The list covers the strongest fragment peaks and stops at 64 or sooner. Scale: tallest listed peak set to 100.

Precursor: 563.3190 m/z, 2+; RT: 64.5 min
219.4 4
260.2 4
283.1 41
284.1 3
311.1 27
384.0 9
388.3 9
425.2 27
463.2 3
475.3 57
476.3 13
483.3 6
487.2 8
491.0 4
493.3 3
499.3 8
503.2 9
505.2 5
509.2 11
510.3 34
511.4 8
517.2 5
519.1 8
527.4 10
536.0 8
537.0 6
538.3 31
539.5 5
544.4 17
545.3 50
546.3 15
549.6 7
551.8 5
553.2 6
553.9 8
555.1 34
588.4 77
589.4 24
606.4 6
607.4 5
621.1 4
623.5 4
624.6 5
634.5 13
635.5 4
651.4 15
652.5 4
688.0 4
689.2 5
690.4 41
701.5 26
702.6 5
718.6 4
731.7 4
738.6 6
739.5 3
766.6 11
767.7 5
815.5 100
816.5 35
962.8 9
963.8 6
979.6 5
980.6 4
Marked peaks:
260.2  y2 +LK
388.3  y3 +Q
475.3  y4 +S
588.4  y5 +L
701.5  y6 +I
815.5  y7 +N
962.8  y8 +F
311.1  b2 +YF
425.2  b3 +N
538.3  b4 +I
651.4  b5 +L
979.6  b8 +SQL
283.1  a2
476.3  y4 M+1
589.4  y5 M+1
652.5  b5 M+1
702.6  y6 M+1
816.5  y7 M+1
963.8  y8 M+1
Leading candidate: YFNILSQLK (confidence 99%)
Elemental formula: C54H84N12O14
Cleavages seen: 8 of 8
From protein: Zinc finger protein jing (jing, Q7KHG2)
Location: 191-199
Measured neutral mass: 1124.623 Da
Order not shown by the fragments: none

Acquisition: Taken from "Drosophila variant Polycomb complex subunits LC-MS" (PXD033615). Taxon: Drosophila melanogaster. Recorded for this sample: material: embryo nuclear extract; time: 12 to 24 h embryos; treatment: bait Ez and Jarid2 (split-tag); genotype: split-tag transgenic line; method: split-tag affinity purification. enzyme=trypsin. Fragmentation type: CID. Low-resolution MS/MS; allow 0.5 m/z on fragment masses.